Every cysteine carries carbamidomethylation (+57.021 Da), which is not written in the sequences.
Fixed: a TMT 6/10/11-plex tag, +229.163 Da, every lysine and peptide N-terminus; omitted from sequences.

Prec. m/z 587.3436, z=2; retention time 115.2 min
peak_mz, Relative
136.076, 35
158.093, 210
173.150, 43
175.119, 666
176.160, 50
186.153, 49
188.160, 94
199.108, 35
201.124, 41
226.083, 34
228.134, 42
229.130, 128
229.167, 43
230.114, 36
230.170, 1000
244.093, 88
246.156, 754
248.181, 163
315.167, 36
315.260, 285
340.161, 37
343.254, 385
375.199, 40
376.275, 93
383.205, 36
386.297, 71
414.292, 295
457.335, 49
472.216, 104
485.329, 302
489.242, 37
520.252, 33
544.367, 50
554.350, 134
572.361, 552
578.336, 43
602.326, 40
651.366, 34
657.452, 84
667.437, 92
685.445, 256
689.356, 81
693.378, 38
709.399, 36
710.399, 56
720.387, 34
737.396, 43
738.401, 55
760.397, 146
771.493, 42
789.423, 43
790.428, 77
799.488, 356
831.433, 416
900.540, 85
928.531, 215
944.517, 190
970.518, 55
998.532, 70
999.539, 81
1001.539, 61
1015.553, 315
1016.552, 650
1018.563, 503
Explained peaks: y1-NH3 = 158.093 | y1 = 175.119 | SL internal = 201.124 | NE-H2O internal = 226.083 | LN internal = 228.134 | y2-NH3 = 229.130 | AAS internal = 230.114 | tag ion = 230.170 | NE internal = 244.093 | y2 = 246.156 | SLN internal = 315.167 | a1 = 315.260 | b1 = 343.254 | y3 = 375.199 | a2 = 386.297 | b2 = 414.292 | a3 = 457.335 | y4-NH3 = 472.216 | b3 = 485.329 | y4 = 489.242 | a4 = 544.367 | b4-H2O = 554.350 | b4 = 572.361 | prec-H2O++ = 578.336 | y5 = 602.326 | a5 = 657.452 | b5-H2O = 667.437 | b5 = 685.445 | y6 = 689.356 | y7 = 760.397 | a6 = 771.493 | b6 = 799.488 | y8 = 831.433 | a7 = 900.540 | b7 = 928.531
What it could be:
1. LAASLNEAR (prob. 99%)
Modified residues: only the fixed ones | Precursor mass error: +0.9 ppm | Bonds covered: 8 of 8 | Organism: Homo sapiens | Measured neutral mass: 1172.673 Da

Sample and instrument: Material from Homo sapiens was analysed. Sample conditions: material: lung tissue; clinical group: never-smoker lung adenocarcinoma without EGFR or ALK alteration; extract: tryptic peptides, high-pH reversed-phase fraction, global proteome; fraction: 21. Proteins were cut into peptides with trypsin. The fragmentation method was HCD, and the measurements were made on Q Exactive.